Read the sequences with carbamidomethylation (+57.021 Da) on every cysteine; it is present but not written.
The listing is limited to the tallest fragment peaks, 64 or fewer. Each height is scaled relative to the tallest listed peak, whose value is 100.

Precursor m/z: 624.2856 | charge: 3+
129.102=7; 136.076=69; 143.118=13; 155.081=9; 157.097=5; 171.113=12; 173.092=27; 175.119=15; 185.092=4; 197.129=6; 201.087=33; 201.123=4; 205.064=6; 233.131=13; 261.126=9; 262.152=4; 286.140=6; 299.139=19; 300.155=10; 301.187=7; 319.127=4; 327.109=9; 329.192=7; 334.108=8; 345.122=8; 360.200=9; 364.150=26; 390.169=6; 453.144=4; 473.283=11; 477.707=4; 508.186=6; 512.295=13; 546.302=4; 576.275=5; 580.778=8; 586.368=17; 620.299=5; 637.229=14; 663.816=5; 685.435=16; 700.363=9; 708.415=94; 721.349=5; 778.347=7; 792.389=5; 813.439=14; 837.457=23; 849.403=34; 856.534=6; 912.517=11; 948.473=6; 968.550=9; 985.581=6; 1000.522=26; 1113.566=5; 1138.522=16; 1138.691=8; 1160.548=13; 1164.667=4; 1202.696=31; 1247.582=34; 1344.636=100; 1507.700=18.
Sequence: AEYYPSCYEPVSHLR
Conf.: near certain
Mods: only the fixed ones
Mass error: -0.3 ppm
Share of listed intensity explained: 59%
Bonds covered: 10 of 14
Neutral mass: 1869.835 Da
Order not shown by the fragments: A1-E2, P10-V11, S12-L14
Peak labels: 136.076 Imm-Y | 157.097 PS-CO internal | 173.092 a2 | 175.119 y1 | 185.092 PS internal | 197.129 PV internal | 201.087 b2 | 327.109 PSC-H2O internal | 345.122 PSC internal | 364.150 b3 | 390.169 YEP internal | 453.144 CYE internal | 508.186 YPSC internal | 512.295 y4 | 580.778 y9++ | 637.229 PSCYE internal | 663.816 y11-H2O++ | 708.415 y6 | 837.457 y7 | 1000.522 y8 | 1160.548 y9 | 1247.582 y10 | 1344.636 y11 | 1507.700 y12

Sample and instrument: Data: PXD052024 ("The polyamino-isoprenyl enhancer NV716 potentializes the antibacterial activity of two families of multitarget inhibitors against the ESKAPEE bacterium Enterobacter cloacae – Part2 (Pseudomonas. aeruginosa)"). Sample organism: Pseudomonas aeruginosa BWHPSA046. Conditions of this sample: strain: PAO1; material: total cell lysate; extract: streptavidin enrichment of desthiobiotin-clicked proteins. Protease for the digest: trypsin. Spectra were acquired on Q Exactive Plus. Peaks come from MaxQuant's processed lists, in which most multiply charged fragments are given as 1+.